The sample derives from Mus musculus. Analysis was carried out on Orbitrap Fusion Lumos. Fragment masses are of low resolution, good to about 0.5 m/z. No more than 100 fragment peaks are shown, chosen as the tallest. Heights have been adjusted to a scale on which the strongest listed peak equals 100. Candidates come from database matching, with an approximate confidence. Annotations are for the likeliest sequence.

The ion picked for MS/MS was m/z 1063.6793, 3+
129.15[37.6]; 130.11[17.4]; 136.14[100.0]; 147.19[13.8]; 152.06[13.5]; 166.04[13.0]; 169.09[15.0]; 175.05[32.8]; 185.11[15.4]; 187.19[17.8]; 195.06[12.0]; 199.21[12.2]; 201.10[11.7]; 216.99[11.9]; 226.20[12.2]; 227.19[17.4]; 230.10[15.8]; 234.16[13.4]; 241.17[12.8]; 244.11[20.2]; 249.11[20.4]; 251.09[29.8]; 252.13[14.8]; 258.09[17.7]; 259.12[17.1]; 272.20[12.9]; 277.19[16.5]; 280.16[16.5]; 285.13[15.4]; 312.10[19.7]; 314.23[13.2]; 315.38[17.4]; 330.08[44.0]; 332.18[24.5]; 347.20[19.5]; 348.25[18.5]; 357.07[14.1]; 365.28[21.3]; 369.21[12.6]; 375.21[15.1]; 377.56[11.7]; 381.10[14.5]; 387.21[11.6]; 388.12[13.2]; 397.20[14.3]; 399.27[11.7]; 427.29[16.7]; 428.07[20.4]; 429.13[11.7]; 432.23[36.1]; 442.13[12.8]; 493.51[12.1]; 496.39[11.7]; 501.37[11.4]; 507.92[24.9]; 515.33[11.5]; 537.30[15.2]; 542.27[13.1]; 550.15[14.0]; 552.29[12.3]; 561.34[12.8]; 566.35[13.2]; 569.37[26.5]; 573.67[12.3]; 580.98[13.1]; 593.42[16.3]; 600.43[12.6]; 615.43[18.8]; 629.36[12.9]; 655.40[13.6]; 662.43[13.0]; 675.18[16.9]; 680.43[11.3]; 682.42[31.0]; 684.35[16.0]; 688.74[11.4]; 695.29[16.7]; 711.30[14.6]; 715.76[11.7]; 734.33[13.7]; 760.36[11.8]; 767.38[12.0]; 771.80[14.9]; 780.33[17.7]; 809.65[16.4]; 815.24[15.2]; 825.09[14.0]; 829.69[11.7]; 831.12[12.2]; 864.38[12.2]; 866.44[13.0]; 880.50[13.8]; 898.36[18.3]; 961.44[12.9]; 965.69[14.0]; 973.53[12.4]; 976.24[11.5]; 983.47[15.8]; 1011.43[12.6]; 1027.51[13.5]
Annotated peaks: no ion series assigned
Sequence: none found
Neutral mass: 3188.016 Da